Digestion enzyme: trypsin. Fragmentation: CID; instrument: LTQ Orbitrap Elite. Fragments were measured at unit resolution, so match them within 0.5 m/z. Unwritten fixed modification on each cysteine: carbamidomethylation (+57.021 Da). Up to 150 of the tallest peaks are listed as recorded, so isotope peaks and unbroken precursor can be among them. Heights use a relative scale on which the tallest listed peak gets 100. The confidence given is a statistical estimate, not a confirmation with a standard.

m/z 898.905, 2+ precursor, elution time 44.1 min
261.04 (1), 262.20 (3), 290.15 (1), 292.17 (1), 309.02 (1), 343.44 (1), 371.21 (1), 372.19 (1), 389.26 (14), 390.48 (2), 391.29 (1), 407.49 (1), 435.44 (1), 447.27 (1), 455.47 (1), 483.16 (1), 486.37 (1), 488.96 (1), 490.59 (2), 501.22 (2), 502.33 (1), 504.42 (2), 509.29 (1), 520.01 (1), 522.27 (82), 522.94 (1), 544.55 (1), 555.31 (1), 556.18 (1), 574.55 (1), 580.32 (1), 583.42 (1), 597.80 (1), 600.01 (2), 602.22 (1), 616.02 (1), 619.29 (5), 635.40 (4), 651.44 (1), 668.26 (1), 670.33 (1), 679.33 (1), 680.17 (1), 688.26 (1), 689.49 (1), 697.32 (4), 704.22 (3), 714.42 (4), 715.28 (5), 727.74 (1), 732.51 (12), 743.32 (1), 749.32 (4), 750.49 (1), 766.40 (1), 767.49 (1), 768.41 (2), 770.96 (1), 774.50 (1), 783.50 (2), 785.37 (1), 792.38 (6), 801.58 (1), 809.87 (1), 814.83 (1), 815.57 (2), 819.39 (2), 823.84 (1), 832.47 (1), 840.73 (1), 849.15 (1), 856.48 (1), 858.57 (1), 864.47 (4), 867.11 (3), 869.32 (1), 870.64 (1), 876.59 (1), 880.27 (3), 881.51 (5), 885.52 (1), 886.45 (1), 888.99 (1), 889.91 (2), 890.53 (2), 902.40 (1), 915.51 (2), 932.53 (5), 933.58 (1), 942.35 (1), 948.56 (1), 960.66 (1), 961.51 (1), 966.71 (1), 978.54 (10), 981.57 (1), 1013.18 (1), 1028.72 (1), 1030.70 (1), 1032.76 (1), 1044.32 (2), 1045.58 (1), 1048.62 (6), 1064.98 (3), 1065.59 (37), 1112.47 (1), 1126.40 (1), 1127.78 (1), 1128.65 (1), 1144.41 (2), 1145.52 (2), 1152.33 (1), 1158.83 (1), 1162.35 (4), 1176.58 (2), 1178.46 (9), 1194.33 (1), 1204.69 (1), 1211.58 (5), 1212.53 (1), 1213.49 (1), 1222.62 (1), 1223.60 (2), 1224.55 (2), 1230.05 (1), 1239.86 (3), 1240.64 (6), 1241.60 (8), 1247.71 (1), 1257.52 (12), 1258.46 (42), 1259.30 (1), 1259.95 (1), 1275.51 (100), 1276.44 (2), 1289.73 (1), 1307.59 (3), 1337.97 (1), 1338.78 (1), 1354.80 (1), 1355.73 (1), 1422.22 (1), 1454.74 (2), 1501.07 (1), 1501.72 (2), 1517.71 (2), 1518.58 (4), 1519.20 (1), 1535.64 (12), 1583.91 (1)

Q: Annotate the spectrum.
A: 262.20 [y2], 522.27 [y4], 635.40 [y5], 749.32 [y6], 864.47 [y7], 978.54 [y8], 1065.59 [y9], 1178.46 [y10], 1307.59 [y11], 792.38 [y13^2], 619.29 [b5], 732.51 [b6], 819.39 [b7], 1162.35 [b10], 1275.51 [b11], 1535.64 [b13], 504.42 [y4-H2O], 783.50 [y13-H2O^2], 714.42 [b6-H2O], 715.28 [b6-NH3], 1145.52 [b10-NH3], 1257.52 [b11-H2O], 1258.46 [b11-NH3], 1517.71 [b13-H2O], 1518.58 [b13-NH3], 889.91 [precursor-H2O^2], 750.49 [y6 13C], 1259.30 [b11-NH3 13C], 1276.44 [b11 13C]

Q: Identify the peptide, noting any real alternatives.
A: VNEM(+15.99)EISNDNLPYKD
ID confidence: confident
Competing matches: none in contention

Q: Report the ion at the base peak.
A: The ion b11 accounts for m/z 1275.51: the first 11 residues (VNEMEISNDNL), charge 1+.

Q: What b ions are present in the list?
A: b5, b6, b7, b10, b11 and b13.

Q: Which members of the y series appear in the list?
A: y2, y4, y5, y6, y7, y8, y9, y10, y11 and y13.

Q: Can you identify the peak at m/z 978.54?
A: What appears at m/z 978.54 is y8, namely the last 8 residues (NDNLPYKD), charge 1+.